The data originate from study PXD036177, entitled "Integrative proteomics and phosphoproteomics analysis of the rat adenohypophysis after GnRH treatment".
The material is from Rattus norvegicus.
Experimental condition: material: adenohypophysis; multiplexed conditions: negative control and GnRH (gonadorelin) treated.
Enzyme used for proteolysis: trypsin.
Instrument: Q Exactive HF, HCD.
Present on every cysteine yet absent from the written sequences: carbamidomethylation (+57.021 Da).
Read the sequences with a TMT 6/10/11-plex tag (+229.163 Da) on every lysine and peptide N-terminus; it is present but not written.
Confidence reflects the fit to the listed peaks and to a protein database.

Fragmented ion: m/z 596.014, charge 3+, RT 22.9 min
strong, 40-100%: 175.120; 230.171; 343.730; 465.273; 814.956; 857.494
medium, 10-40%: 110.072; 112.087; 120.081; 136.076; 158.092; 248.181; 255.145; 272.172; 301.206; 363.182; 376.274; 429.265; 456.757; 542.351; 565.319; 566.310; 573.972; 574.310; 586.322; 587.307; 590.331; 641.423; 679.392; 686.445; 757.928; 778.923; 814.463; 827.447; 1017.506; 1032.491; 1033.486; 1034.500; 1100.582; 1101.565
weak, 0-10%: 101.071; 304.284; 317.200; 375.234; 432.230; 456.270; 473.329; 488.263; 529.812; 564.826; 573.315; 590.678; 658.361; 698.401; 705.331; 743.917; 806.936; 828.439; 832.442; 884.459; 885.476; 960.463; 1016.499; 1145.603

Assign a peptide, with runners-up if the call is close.
AQLVTDQDGKPR
Conf.: 99%

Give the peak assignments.
y1 175.12
y2 272.17
y4 686.45
y4^2+ 343.73
y6^2+ 465.27
y8 1145.60
y8^2+ 573.32
y10^2+ 679.39
b1 301.21
b2 429.27
b3 542.35
b4 641.42
b6 857.49
b8 1100.58
b10^2+ 757.93
y1-NH3 158.09
y2-NH3 255.15
y6-H2O^2+ 456.27
y6-NH3^2+ 456.76
precursor-NH3^3+ 590.33
immonium Q 101.07
immonium R-NH3 112.09
whole tag 230.17

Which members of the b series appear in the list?
b1, b2, b3, b4, b6, b8 and b10.